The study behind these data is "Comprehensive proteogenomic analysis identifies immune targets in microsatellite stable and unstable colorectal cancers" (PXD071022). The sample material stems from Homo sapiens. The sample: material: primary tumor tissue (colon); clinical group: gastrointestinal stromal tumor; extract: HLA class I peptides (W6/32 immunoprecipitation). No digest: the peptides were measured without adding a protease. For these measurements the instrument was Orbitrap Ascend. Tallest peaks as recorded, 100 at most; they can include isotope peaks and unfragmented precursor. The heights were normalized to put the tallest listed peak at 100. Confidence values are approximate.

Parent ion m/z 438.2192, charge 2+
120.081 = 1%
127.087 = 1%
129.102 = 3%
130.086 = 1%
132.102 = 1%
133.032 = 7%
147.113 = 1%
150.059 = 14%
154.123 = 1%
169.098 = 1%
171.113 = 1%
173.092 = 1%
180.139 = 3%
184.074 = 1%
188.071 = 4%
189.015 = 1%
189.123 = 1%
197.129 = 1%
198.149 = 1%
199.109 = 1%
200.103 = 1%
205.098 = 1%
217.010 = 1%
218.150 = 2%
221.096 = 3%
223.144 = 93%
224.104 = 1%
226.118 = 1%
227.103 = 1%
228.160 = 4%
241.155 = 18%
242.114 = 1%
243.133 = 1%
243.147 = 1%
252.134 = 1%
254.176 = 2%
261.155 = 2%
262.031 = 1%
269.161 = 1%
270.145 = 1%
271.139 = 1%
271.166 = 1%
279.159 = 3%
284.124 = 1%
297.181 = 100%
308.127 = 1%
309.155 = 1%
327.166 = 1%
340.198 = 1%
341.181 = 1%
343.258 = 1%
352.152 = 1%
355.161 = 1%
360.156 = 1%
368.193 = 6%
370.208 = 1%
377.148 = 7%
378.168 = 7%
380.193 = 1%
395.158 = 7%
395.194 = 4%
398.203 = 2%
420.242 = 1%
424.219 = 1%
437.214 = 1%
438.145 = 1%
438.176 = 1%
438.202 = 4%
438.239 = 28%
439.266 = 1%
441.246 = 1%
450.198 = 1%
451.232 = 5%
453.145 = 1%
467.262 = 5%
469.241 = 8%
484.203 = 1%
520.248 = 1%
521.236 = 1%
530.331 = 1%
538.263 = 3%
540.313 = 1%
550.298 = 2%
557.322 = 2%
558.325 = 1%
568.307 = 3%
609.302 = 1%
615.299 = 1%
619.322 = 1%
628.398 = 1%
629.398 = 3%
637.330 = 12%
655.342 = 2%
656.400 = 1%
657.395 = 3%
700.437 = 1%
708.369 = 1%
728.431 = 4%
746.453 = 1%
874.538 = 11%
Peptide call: TPAGAAVSAM
How sure: 0.65
Alternatives: QPTAASVAM, 0.25
Observed mass: 874.424 Da
What each peak is for the leading candidate: 150.06 = y1; 171.11 = a2; 199.11 = b2; 221.10 = y2; 252.13 = b3-H2O; 270.15 = b3; 308.13 = y3; 309.16 = b4-H2O; 327.17 = b4; 370.21 = a5; 380.19 = b5-H2O; 398.20 = b5; 441.25 = a6; 451.23 = b6-H2O; 469.24 = b6; 540.31 = a7; 550.30 = b7-H2O; 568.31 = b7; 637.33 = b8-H2O; 655.34 = b8; 708.37 = b9-H2O